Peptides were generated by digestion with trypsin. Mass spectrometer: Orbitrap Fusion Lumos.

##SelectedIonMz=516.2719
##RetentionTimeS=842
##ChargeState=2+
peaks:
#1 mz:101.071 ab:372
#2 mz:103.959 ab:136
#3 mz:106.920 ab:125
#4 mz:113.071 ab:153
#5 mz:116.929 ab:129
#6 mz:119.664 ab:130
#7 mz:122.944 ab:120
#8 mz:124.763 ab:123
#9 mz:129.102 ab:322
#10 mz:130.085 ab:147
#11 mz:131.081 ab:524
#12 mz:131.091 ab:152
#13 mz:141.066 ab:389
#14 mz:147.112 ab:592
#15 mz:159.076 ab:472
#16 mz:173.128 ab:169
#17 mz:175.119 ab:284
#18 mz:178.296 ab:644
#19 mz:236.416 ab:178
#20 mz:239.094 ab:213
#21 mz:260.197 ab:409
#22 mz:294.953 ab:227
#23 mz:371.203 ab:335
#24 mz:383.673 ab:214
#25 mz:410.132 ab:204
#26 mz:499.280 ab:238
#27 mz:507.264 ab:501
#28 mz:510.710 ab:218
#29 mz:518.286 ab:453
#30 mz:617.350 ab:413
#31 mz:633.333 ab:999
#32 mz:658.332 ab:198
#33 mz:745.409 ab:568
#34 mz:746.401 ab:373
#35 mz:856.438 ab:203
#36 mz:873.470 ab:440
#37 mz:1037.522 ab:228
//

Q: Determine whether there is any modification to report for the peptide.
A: Negative.

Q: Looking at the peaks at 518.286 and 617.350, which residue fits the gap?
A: The gap equals 99.064 and corresponds to valine (V), which has a residue mass of 99.068.

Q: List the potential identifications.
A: GTQQVEELK
Estimated probability: 99%

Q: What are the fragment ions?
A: {"101.071": "imm(Q)", "129.102": "y1-H2O", "130.085": "y1-NH3", "131.081": "a2", "141.066": "b2-H2O", "147.112": "y1", "159.076": "b2", "260.197": "y2", "507.264": "parent-H2O²⁺", "518.286": "y4", "617.350": "y5", "745.409": "y6", "856.438": "y7-NH3", "873.470": "y7"}

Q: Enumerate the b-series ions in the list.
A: b2.